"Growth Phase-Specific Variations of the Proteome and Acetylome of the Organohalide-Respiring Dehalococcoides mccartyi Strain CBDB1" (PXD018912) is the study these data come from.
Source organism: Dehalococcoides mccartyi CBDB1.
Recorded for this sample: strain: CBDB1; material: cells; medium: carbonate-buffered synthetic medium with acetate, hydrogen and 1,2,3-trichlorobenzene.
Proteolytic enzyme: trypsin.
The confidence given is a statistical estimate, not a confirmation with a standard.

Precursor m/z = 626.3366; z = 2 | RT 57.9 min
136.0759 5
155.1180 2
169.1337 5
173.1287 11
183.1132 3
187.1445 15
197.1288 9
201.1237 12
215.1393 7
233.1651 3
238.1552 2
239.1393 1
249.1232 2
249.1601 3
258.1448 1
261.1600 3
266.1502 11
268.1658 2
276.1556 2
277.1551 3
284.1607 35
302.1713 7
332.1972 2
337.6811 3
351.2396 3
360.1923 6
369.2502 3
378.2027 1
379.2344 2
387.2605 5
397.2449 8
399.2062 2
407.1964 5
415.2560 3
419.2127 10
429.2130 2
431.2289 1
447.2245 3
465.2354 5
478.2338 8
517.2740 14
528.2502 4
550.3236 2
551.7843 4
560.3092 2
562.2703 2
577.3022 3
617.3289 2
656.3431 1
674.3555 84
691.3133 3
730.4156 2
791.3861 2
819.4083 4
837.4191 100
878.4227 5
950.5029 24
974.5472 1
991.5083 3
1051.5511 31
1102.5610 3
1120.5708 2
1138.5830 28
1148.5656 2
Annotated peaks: 136.0759 Imm-Y; 169.1337 internal PV-CO; 173.1287 a2+; 183.1132 b2-H2O+; 187.1445 internal TI-CO; 197.1288 internal PV; 201.1237 b2+; 215.1393 internal TI; 249.1601 internal IY-CO; 258.1448 y2-H2O+; 268.1658 internal PVA; 276.1556 y2+; 277.1551 internal IY; 284.1607 b3-H2O+; 302.1713 b3+; 337.6811 y6++; 360.1923 internal YPV; 378.2027 internal TIY; 387.2605 a4+; 397.2449 b4-H2O+; 399.2062 internal PVAM; 407.1964 y3+; 415.2560 b4+; 419.2127 y7++; 431.2289 internal YPVA; 465.2354 internal STIY; 478.2338 y4+; 517.2740 y9-H2O++; 528.2502 internal PVAME; 560.3092 b5-H2O+; 577.3022 y5+; 617.3289 parent-H2O++; 656.3431 y6-H2O+; 674.3555 y6+; 819.4083 y7-H2O+; 837.4191 y7+; 950.5029 y8+; 1051.5511 y9+; 1120.5708 y10-H2O+; 1138.5830 y10+
Proposed peptide: ISTIYPVAMEK (99%)
Modified residues: none | Molecular formula: C57H94N12O17S | Monoisotopic mass: 1250.6581 Da | Mass error: +0.5 ppm | Explained intensity: 88% | Bond coverage: 9 of 10 | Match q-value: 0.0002 | Protein: Elongation factor Tu (tuf, Q3ZXX3) | Residues the ladder does not order: E10-K11